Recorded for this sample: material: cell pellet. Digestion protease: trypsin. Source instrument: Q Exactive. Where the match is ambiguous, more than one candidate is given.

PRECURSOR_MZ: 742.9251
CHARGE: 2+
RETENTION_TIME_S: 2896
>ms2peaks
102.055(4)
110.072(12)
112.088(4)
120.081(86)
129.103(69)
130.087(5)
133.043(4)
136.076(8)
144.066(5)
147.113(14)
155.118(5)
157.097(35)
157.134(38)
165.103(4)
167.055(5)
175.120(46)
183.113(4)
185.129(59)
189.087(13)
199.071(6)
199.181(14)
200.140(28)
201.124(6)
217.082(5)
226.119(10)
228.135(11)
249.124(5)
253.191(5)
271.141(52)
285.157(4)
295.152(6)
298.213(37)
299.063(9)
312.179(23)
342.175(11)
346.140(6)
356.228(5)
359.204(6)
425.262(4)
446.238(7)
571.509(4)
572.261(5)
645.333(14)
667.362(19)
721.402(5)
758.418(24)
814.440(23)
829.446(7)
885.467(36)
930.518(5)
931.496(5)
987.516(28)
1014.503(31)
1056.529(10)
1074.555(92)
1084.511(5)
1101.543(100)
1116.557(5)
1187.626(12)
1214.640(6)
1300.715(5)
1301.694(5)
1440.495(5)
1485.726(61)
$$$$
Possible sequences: {"AILISGTALAQSPSR": 0.99}
PTMs: none
Formula: C64H113N19O21
Monoisotopic mass: 1483.8358 Da
Mass error: -0.1 ppm
Matched intensity: 34%
Measured neutral mass: 1483.836 Da
Fragment assignments:
ion	m/z
y11+	1074.555
b2+	185.129
y1+	175.120
a2+	157.134
b3+	298.213
y10+	987.516
y7+	758.418
y6+	645.333
y12+	1187.626
y3-NH3+	342.175
y11-H2O+	1056.529
y4+	446.238
y8+	829.446
y3+	359.204
y13+	1300.715
R-NH3 immonium	112.088
Further peaks fit a co-eluting peptide: GVNLSEAFNQIHR (2+), giving b2+ 157.097, b3+ 271.141, y2+ 312.179, y3+ 425.262, y5+ 667.362, y7+ 885.467, y9+ 1101.543